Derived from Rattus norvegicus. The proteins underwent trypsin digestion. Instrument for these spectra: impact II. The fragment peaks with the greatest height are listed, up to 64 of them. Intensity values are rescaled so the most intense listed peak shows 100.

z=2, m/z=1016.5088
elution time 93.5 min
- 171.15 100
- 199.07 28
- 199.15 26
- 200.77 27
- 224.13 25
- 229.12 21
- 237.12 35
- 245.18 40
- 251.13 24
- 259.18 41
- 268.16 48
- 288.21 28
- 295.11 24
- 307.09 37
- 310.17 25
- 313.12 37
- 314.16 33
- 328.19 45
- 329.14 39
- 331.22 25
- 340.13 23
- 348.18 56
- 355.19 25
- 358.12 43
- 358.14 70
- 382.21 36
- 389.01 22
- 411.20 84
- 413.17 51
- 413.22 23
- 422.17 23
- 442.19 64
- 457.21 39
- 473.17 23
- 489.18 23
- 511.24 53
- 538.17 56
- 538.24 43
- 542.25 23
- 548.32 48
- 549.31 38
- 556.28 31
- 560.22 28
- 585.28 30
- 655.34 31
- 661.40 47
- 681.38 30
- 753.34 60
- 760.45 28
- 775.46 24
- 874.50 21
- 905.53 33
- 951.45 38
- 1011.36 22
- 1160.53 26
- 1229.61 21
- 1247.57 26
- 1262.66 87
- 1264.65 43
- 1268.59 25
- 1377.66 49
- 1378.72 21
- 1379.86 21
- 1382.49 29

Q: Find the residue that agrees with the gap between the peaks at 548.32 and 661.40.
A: Taking the difference yields 113.08, in agreement with leucine or isoleucine (L/I), residue mass 113.08.

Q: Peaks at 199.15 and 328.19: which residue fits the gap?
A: Subtraction gives 129.04, which matches the residue mass of glutamate (E) (129.04).

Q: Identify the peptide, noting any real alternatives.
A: {"VVENNVDPEMMLLPYLR": "99%"}

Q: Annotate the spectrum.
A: a2 (171.15), b2 (199.15), y2 (288.21), b3-H2O (310.17), b3 (328.19), int. PEM (358.14), int. VENN (457.21), int. DPEM (473.17), y4 (548.32), b5 (556.28), b6 (655.34), y5 (661.40), b7-NH3 (753.34), y7 (905.53), y10 (1262.66)

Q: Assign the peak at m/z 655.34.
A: Peak at m/z 655.34, assigned b6: the first 6 residues (VVENNV), charge 1+.

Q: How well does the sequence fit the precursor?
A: m/z (calc) = 1016.5157; error = -6.8 ppm.

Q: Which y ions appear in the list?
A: y2, y4, y5, y7 and y10.